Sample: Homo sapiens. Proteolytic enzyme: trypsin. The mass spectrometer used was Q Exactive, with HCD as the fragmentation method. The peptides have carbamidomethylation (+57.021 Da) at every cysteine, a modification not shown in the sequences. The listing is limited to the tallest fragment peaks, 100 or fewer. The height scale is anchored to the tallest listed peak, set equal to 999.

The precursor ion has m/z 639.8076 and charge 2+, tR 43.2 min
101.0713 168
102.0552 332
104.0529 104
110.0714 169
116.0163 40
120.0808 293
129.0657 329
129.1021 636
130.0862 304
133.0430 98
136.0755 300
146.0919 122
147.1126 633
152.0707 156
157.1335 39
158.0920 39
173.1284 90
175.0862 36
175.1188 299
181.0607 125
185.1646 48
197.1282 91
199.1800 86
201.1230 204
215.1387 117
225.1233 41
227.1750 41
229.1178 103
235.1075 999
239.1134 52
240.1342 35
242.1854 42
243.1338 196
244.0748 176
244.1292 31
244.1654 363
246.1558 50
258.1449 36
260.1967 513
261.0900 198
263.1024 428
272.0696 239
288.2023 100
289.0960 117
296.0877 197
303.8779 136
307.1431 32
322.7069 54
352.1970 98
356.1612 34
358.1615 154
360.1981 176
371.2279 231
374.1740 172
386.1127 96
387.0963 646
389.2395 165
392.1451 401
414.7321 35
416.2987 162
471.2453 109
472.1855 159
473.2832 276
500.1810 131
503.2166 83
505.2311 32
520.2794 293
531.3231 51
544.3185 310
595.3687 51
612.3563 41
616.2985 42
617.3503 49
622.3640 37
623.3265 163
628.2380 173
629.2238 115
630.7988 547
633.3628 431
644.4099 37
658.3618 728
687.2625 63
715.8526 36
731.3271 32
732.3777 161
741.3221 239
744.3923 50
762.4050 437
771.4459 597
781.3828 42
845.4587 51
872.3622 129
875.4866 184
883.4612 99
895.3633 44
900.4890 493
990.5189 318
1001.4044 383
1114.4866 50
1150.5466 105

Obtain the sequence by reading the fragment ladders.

The precursor ion (m/z 639.8076, charge 2+) has a neutral mass of 1277.601 Da.

y series, reading in from the C-terminus, initial value water plus a proton (19.018):
y1 147.1126: +128.0948 = K
y2 260.1967: +113.0841 = L/I
y3 389.2395: +129.0428 = E
y4 520.2794: +131.0399 = M
y5 633.3628: +113.0834 = L/I
y6 762.4050: +129.0422 = E
y7 875.4866: +113.0816 = L/I
y8 990.5189: +115.0323 = D
y9 1150.5466: +160.0277 = C(+57.02)
From the last y ion to the whole peptide (MH+): 128.06 = Q

QCDLEIMEIK is the matched peptide, and its calculated mass is 1277.600 Da. Telling L from I takes more than these masses.

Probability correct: 99%
Peaks accounted for:
101.0713 → a1
102.0552 → Imm-E
104.0529 → Imm-M
129.1021 → y1-H2O
130.0862 → y1-NH3
133.0430 → Imm-C(cam)
147.1126 → y1
242.1854 → y2-H2O
260.1967 → y2
272.0696 → b2-NH3
289.0960 → b2
356.1612 → internal EIM-H2O
358.1615 → internal DLE
371.2279 → y3-H2O
374.1740 → internal EIM
386.1127 → b3-H2O
387.0963 → b3-NH3
389.2395 → y3
471.2453 → internal DLEI
500.1810 → b4-NH3
503.2166 → internal EIME
520.2794 → y4
628.2380 → b5-H2O
629.2238 → b5-NH3
630.7988 → parent-H2O++
633.3628 → y5
741.3221 → b6-H2O
744.3923 → y6-H2O
762.4050 → y6
872.3622 → b7-H2O
875.4866 → y7
990.5189 → y8
1001.4044 → b8-H2O
1114.4866 → b9-H2O
1150.5466 → y9